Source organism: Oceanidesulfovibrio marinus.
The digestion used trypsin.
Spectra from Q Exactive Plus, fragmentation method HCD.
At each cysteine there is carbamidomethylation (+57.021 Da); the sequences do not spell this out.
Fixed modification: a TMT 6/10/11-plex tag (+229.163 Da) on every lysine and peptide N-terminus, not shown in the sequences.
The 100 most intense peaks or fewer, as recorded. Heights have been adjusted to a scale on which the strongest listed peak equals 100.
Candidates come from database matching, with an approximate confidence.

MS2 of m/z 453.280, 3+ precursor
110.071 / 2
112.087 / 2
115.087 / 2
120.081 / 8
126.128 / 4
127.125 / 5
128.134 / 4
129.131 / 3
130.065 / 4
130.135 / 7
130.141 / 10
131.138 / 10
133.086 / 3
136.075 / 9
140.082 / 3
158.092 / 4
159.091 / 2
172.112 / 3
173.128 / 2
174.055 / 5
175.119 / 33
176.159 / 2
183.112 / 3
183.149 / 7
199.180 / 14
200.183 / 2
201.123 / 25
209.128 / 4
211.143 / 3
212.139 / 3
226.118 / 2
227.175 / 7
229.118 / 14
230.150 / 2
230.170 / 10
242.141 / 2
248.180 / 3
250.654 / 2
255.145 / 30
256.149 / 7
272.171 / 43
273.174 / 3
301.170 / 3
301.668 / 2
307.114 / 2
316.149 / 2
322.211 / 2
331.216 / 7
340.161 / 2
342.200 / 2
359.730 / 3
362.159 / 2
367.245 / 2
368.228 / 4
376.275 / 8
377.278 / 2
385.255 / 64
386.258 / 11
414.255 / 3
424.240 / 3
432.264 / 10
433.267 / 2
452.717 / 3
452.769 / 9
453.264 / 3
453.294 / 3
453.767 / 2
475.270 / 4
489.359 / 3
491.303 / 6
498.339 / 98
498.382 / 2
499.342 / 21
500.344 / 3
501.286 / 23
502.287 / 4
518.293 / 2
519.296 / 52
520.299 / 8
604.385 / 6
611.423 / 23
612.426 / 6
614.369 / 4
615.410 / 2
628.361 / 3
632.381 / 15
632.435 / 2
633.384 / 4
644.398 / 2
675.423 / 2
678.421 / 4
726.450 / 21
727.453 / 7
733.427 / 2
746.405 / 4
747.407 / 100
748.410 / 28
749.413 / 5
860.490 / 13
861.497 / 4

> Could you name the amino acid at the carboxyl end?
R, that is, arginine.

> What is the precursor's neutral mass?
The calculation (m/z − 1.00728) × 3 returns 1356.818 Da.

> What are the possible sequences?
TTSLDILLPR - firm

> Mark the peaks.
112.087 (imm(R-NH3)), 126.128 (tag reporter), 127.125 (tag reporter), 128.134 (tag reporter), 129.131 (tag reporter), 130.135 (tag reporter), 130.141 (tag reporter), 131.138 (tag reporter), 158.092 (y1-NH3), 173.128 (int(SL-CO)), 175.119 (y1), 183.112 (int(SL-H2O)), 183.149 (int(LP-CO)), 199.180 (int(IL-CO)), 200.183 (int(IL-CO) isotope), 201.123 (int(SL)), 211.143 (int(LP)), 227.175 (int(IL)), 229.118 (int(LD)), 230.170 (tag ion), 255.145 (y2-NH3), 256.149 (y2-NH3 isotope), 272.171 (y2), 273.174 (y2 isotope), 316.149 (int(SLD)), 331.216 (b1), 342.200 (int(LDI)), 367.245 (y3-H2O), 368.228 (y3-NH3), 385.255 (y3), 386.258 (y3 isotope), 414.255 (b2-H2O), 432.264 (b2), 433.267 (b2 isotope), 491.303 (a3), 498.339 (y4), 499.342 (y4 isotope), 500.344 (y4 2nd isotope), 501.286 (b3-H2O), 502.287 (b3-H2O isotope), 519.296 (b3), 520.299 (b3 isotope), 604.385 (a4), 611.423 (y5), 612.426 (y5 isotope), 614.369 (b4-H2O), 632.381 (b4), 633.384 (b4 isotope), 726.450 (y6), 727.453 (y6 isotope), 747.407 (b5), 748.410 (b5 isotope), 749.413 (b5 2nd isotope), 860.490 (b6), 861.497 (b6 isotope)

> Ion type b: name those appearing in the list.
b1, b2, b3, b4, b5 and b6.

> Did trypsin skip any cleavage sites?
Zero missed sites.

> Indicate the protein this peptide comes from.
Trehalose-binding protein (DQK91_15315, A0A6P1ZDQ5), residues 508 to 517; the same sequence is also encoded elsewhere (other genes: 1).

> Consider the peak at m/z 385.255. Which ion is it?
It is y3 at m/z 385.255: the last 3 residues (LPR), charge 1+.